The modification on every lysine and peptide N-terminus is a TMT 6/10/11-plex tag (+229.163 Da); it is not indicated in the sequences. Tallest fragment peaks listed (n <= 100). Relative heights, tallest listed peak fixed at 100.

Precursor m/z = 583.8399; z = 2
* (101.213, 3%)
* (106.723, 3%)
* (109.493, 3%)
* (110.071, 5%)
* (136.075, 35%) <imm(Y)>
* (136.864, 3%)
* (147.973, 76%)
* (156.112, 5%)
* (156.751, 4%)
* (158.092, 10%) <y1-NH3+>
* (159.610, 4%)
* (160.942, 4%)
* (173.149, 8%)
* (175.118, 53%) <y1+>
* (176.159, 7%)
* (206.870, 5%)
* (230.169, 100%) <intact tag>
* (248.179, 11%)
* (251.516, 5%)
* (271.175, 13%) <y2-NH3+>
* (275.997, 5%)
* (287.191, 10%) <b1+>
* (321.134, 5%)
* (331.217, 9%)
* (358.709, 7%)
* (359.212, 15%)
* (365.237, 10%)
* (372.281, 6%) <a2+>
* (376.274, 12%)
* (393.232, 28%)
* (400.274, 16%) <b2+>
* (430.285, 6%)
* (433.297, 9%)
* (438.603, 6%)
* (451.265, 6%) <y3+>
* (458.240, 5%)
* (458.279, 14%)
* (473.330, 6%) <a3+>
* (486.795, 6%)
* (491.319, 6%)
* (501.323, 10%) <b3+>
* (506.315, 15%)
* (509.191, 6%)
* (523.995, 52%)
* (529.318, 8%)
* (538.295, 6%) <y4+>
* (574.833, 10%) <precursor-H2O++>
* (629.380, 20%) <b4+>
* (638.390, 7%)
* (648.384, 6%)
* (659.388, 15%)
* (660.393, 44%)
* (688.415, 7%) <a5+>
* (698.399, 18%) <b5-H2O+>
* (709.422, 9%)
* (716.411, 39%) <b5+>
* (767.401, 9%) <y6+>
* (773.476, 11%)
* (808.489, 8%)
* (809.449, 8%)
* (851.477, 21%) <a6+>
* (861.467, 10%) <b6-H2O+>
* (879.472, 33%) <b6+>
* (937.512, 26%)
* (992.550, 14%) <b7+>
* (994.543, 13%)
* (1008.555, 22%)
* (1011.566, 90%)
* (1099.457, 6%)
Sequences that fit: {"GLTQSYLR": "confident"}
Precursor mass error: -0.5 ppm | Share of listed intensity explained: 42% | Protein: Nuclear pore complex protein Nup98-Nup96 (CHRNA10, A0A8C0THN7) | Position in protein: 1803-1810 | Observed mass: 1165.665 Da | Order not fixed by the main ion series: none

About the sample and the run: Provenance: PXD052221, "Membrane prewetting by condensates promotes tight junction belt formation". Origin (species): Canis lupus familiaris. Conditions of this sample: strain: MDCK-II. The sample was digested using trypsin. Spectrometer: Orbitrap Fusion Lumos.